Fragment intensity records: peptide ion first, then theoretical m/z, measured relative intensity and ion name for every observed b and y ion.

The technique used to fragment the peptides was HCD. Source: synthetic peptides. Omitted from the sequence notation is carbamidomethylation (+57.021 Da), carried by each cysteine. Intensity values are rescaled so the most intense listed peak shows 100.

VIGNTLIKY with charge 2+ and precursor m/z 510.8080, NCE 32
182.081	12	y(1)+
213.160	25	b(2)+
270.181	3	b(3)+
310.176	47	y(2)+
423.260	13	y(3)+
461.274	3	y(8)++
485.272	3	b(5)+
536.344	6	y(4)+
598.356	2	b(6)+
637.392	5	y(5)+
751.435	4	y(6)+
808.456	100	y(7)+
921.540	24	y(8)+

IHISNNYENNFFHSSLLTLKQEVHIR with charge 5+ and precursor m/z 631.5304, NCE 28
175.119	23	y(1)+
251.150	54	b(2)+
262.669	3	y(4)++
288.203	9	y(2)+
340.180	11	b(6)++
364.234	31	b(3)+
425.262	11	y(3)+
451.266	11	b(4)+
455.267	14	y(7)++
511.809	9	y(8)++
524.330	14	y(4)+
554.321	17	y(14)+++
562.333	17	y(9)++
565.309	23	b(5)+
603.344	17	y(15)+++
618.875	9	y(10)++
652.367	17	y(16)+++
653.373	29	y(5)+
679.352	100	b(6)+
690.381	23	y(17)+++
718.933	9	y(12)++
728.396	54	y(18)+++
762.449	29	y(13)++
771.410	54	y(19)+++
781.432	43	y(6)+
825.764	6	y(20)+++
830.978	23	y(14)++
834.424	9	b(21)+++
842.416	17	b(7)+
904.513	26	y(15)++
909.526	14	y(7)+
978.047	9	y(16)++
1022.611	6	y(8)+
1123.658	3	y(9)+

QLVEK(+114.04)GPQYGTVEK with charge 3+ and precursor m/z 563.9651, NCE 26
147.113	16	y(1)+
242.150	17	b(2)+
276.155	11	y(2)+
341.218	6	b(3)+
348.682	8	y(6)++
375.224	5	y(3)+
412.711	2	y(7)++
433.740	8	b(7)++
461.237	60	y(8)++
470.261	4	b(4)+
476.271	8	y(4)+
489.748	39	y(9)++
497.769	1	b(8)++
533.293	69	y(5)+
579.301	1	b(9)++
610.817	68	y(10)++
658.336	4	b(11)++
675.338	46	y(11)++
696.356	100	y(6)+
707.870	1	b(12)++
712.399	2	b(5)+
724.873	69	y(12)++
769.420	3	b(6)+
772.391	2	b(13)++
781.415	9	y(13)++
824.415	18	y(7)+
866.473	1	b(7)+
921.468	22	y(8)+
978.489	30	y(9)+
1220.627	2	y(10)+

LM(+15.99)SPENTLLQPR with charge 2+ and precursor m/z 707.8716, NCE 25
175.119	3	y(1)+
261.127	87	b(2)+
272.172	77	y(2)+
348.159	61	b(3)+
400.230	44	y(3)+
513.314	23	y(4)+
534.296	32	y(9)++
574.254	4	b(5)+
577.812	57	y(10)++
626.398	16	y(5)+
651.330	13	y(11)++
688.297	4	b(6)+
727.446	13	y(6)+
789.345	4	b(7)+
841.489	12	y(7)+
902.429	4	b(8)+
970.532	6	y(8)+
1015.513	7	b(9)+
1067.584	79	y(9)+
1143.571	13	b(10)+
1154.616	100	y(10)+

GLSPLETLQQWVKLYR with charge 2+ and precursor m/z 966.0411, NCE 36
171.113	29	b(2)+
175.119	35	y(1)+
258.145	19	b(3)+
338.182	38	y(2)+
355.198	8	b(4)+
451.266	36	y(3)+
579.361	70	y(4)+
667.883	7	y(10)++
678.430	41	y(5)+
732.404	23	y(11)++
788.946	9	y(12)++
837.472	30	y(13)++
864.509	73	y(6)+
992.568	90	y(7)+
1120.626	100	y(8)+
1233.710	61	y(9)+
1334.758	83	y(10)+
1463.801	44	y(11)+
1576.885	7	y(12)+
1673.937	6	y(13)+

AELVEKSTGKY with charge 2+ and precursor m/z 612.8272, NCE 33
182.081	21	y(1)+
201.087	100	b(2)+
310.176	7	y(2)+
314.171	54	b(3)+
367.198	6	y(3)+
406.711	2	y(7)++
413.239	9	b(4)+
456.245	8	y(8)++
468.245	8	y(4)+
512.787	29	y(9)++
522.290	2	b(10)++
542.282	4	b(5)+
555.277	21	y(5)+
577.309	8	y(10)++
683.372	28	y(6)+
757.409	4	b(7)+
812.415	57	y(7)+
858.457	2	b(8)+
911.483	50	y(8)+
915.478	5	b(9)+
1024.567	31	y(9)+

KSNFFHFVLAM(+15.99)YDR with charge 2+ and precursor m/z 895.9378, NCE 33
175.119	100	y(1)+
290.146	7	y(2)+
330.177	7	b(3)+
453.209	11	y(3)+
477.246	24	b(4)+
584.284	9	y(9)++
596.319	37	b(10)++
600.245	9	y(4)+
624.314	30	b(5)+
671.282	22	y(5)+
731.353	7	y(11)++
761.373	57	b(6)+
784.366	33	y(6)+
788.374	13	y(12)++
831.890	17	y(13)++
883.434	50	y(7)+
908.441	37	b(7)+
1007.510	30	b(8)+
1030.503	72	y(8)+
1120.594	15	b(9)+
1167.562	74	y(9)+
1191.631	22	b(10)+
1314.630	30	y(10)+
1461.698	9	y(11)+
1616.757	7	b(13)+

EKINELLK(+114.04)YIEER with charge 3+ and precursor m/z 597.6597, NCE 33
175.119	10	y(1)+
258.145	3	b(2)+
304.162	24	y(2)+
355.179	2	y(5)++
371.229	6	b(3)+
433.204	35	y(3)+
476.248	15	y(6)++
485.272	2	b(4)+
532.790	8	y(7)++
541.814	1	b(8)++
546.288	51	y(4)+
589.332	2	y(8)++
614.314	8	b(5)+
653.854	4	y(9)++
709.352	100	y(5)+
710.875	4	y(10)++
727.398	9	b(6)+
767.417	1	y(11)++
840.483	9	b(7)+
951.489	25	y(6)+
1064.573	10	y(7)+
1082.620	2	b(8)+
1177.658	1	y(8)+

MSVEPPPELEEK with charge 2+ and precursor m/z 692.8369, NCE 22
219.080	6	b(2)+
276.155	1	y(2)+
318.148	10	b(3)+
421.219	3	y(7)++
447.191	45	b(4)+
469.745	35	y(8)++
534.266	4	y(9)++
544.244	3	b(5)+
583.801	3	y(10)++
627.317	2	y(11)++
744.377	2	y(6)+
841.430	9	y(7)+
938.483	100	y(8)+
1067.526	12	y(9)+
1166.594	3	y(10)+
1253.626	2	y(11)+

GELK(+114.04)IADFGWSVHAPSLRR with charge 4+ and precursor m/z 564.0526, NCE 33
175.119	18	y(1)+
187.071	24	b(2)+
279.500	7	y(7)+++
300.155	11	b(3)+
312.523	2	y(8)+++
314.698	5	y(5)++
328.192	2	b(5)++
341.533	6	y(9)+++
350.217	11	y(6)++
403.560	5	y(10)+++
418.746	35	y(7)++
422.567	6	y(11)+++
468.280	20	y(8)++
471.590	8	y(12)+++
509.932	3	y(13)+++
511.796	100	y(9)++
533.611	4	y(14)+++
542.293	18	b(4)+
571.306	2	y(15)+++
604.836	45	y(10)++
628.389	15	y(5)+
633.347	95	y(11)++
652.018	9	y(16)+++
655.377	15	b(5)+
689.713	3	y(17)+++
699.426	7	y(6)+
706.881	55	y(12)++
709.359	2	b(12)++
726.414	4	b(6)+
764.394	49	y(13)++
799.913	61	y(14)++
836.485	2	y(7)+
841.441	7	b(7)+
856.455	27	y(15)++
988.510	2	b(8)+
1045.531	4	b(9)+

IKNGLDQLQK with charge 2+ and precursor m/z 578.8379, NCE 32
147.113	14	y(1)+
242.186	19	b(2)+
275.171	10	y(2)+
356.229	10	b(3)+
388.255	9	y(3)+
413.251	2	b(4)+
516.314	14	y(4)+
522.296	60	y(9)++
526.335	2	b(5)+
631.341	14	y(5)+
744.425	5	y(6)+
769.420	8	b(7)+
801.446	28	y(7)+
882.504	8	b(8)+
915.489	100	y(8)+
1010.563	3	b(9)+
1043.584	5	y(9)+

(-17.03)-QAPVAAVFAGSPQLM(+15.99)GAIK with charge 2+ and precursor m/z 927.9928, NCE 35
147.113	6	y(1)+
260.197	3	y(2)+
280.129	11	b(3)+
379.198	56	b(4)+
388.255	7	y(4)+
450.235	100	b(5)+
521.272	67	b(6)+
535.291	6	y(5)+
620.340	17	b(7)+
648.375	4	y(6)+
767.409	2	b(8)+
838.446	1	b(9)+
873.486	15	y(8)+
960.518	5	y(9)+
1017.540	15	y(10)+
1088.577	10	y(11)+
1235.645	14	y(12)+
1334.714	4	y(13)+
1405.751	2	y(14)+

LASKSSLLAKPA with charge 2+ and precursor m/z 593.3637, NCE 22
185.128	5	b(2)+
187.108	100	y(2)+
272.160	1	b(3)+
315.203	12	y(3)+
386.240	5	y(4)+
400.255	4	b(4)+
457.787	2	y(9)++
487.287	2	b(5)+
499.324	3	y(5)+
500.314	12	b(10)++
501.303	15	y(10)++
536.822	4	y(11)++
548.840	8	b(11)++
574.320	2	b(6)+
687.404	5	b(7)+
699.440	2	y(7)+
786.472	6	y(8)+
800.488	11	b(8)+
871.525	29	b(9)+
999.620	50	b(10)+
1001.599	2	y(10)+

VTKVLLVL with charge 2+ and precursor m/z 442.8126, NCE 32
132.102	100	y(1)+
201.123	10	b(2)+
231.170	32	y(2)+
271.189	2	b(5)++
327.731	2	b(6)++
329.218	13	b(3)+
428.287	24	b(4)+
541.371	42	b(5)+
654.455	85	b(6)+
684.502	5	y(6)+
753.523	11	b(7)+
785.549	6	y(7)+